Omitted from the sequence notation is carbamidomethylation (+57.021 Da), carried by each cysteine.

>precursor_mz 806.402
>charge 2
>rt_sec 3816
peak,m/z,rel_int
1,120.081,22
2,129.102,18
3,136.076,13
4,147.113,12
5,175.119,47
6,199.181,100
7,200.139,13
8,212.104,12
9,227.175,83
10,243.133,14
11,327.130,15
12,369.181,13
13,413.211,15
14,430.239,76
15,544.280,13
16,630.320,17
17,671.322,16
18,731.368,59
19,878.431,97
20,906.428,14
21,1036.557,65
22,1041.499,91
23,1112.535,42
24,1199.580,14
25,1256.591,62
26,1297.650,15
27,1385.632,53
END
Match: LLEGSAYFTAEPSAR
Conf.: very high, 99%
PTMs: none | Elemental formula: C72H110N18O24 | Theoretical neutral mass: 1610.7940 Da | Bond coverage: 9 of 14 | Protein match: Putative FecR (Pden_4534, A1BAQ4) | Observed mass: 1610.789 Da | Residues the ladder does not order: G4-S5, A10-E11, P12-A14
Fragment matches:
- y1, 175.119
- y4, 430.239
- y6, 630.320
- y7, 731.368
- y8, 878.431
- y9, 1041.499
- y10, 1112.535
- y12, 1256.591
- y13, 1385.632
- b2, 227.175
- y4-NH3, 413.211
- a2, 199.181
- internal-LE, 243.133
- imm(F), 120.081
- imm(Y), 136.076

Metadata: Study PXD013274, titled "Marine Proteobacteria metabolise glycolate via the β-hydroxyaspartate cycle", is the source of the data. The material is from Paracoccus denitrificans PD1222. Sample details: strain: PD1222; material: cells; time: mid-exponential phase; extract: SDS lysate, tryptic peptides (SP3). Proteins were subjected to digestion with trypsin. What were the spectra measured on? Q Exactive.